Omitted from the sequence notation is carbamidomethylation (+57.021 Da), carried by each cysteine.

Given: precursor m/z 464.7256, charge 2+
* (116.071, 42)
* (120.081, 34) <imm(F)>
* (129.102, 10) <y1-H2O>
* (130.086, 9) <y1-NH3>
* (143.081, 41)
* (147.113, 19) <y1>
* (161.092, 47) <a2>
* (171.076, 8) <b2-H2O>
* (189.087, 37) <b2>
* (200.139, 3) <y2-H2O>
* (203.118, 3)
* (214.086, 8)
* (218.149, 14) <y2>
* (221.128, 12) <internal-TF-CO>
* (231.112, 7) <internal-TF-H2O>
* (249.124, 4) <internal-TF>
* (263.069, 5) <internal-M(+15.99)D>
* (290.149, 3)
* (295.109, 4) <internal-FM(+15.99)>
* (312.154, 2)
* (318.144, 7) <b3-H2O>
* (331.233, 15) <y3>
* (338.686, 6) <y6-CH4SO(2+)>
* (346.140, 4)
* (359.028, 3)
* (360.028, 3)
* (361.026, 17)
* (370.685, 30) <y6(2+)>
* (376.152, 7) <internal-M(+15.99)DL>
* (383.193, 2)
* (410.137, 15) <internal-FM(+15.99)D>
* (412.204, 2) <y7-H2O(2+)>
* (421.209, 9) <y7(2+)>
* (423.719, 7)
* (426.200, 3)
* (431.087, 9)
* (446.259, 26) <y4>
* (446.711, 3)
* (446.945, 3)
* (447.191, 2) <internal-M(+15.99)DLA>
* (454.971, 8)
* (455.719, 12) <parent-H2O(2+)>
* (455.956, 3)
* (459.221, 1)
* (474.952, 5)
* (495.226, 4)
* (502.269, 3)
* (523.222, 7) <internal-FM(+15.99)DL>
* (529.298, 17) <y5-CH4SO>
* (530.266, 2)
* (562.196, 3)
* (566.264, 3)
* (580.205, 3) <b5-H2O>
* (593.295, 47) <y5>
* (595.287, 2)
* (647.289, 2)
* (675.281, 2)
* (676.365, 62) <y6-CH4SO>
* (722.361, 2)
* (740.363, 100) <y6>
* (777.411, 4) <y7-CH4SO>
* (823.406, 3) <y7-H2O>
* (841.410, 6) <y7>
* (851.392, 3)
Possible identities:
- STFM(+15.99)DLAK (firm)
Chemical formula: C40H65N9O14S | Theoretical neutral mass: 927.4372 Da | Backbone bonds with an ion: 7 of 7 | Source protein: Cytosolic carboxypeptidase 1 (AGTPBP1, Q9UPW5) | Location: 492-499 | Organism: Homo sapiens | Measured neutral mass: 927.437 Da

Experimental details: Source species: Homo sapiens. enzyme=trypsin. The peptide ions were fragmented by HCD.